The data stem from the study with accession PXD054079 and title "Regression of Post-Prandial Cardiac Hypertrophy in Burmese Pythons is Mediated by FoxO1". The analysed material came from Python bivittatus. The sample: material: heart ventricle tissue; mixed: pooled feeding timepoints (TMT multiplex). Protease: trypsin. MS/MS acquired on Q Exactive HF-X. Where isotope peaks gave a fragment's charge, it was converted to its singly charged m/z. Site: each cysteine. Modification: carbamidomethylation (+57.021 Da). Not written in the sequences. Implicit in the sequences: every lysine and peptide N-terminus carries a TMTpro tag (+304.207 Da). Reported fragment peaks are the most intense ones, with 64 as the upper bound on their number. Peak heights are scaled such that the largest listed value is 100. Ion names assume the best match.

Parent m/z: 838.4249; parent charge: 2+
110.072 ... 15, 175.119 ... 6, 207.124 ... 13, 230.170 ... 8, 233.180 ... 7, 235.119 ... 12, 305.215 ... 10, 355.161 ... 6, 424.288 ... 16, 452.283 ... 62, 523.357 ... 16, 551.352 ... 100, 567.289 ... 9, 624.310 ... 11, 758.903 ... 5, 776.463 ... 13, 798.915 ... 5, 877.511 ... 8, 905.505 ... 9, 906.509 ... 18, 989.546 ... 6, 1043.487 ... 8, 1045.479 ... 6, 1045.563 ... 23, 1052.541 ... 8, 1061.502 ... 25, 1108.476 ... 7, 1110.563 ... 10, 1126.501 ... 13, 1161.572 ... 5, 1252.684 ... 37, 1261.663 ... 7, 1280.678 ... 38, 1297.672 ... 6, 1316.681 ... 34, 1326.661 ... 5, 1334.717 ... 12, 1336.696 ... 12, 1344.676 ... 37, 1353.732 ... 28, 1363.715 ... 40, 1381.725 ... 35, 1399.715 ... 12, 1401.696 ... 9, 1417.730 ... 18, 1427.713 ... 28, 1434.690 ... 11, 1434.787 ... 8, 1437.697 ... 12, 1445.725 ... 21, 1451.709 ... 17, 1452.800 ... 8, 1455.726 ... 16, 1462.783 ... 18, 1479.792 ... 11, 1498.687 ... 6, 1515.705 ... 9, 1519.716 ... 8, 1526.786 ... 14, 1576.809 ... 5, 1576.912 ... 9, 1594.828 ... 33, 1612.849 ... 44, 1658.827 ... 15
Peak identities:
567.289  y5
624.310  y6 +G
452.283  b1 +F
551.352  b2 +V
776.463  b4 +PQ
905.505  b5 +E
1052.541  b6 +M[Oxidation]
1061.502  y10-64
1108.476  y10-17
1045.563  b7-64
1479.792  b11-64
424.288  a1
523.357  a2
877.511  a5
355.161  internal PQE
110.072  Imm-H
305.215  cleaved tag
Candidate sequences: {"FVPQEM[Oxidation]GPHTVN": "confident"}
Modified residues: oxidation on M6; Calculated monoisotopic mass: 1674.8360 Da; Precursor mass error: -0.5 ppm; Protein: Filamin-C (FLNC, A0A9F5IMK9); Location: 2281-2292; Taxon: Python bivittatus; Precursor neutral mass: 1674.835 Da; Termini: one end was not made by the enzyme; Order taken from the database: P3-Q4, P8-N12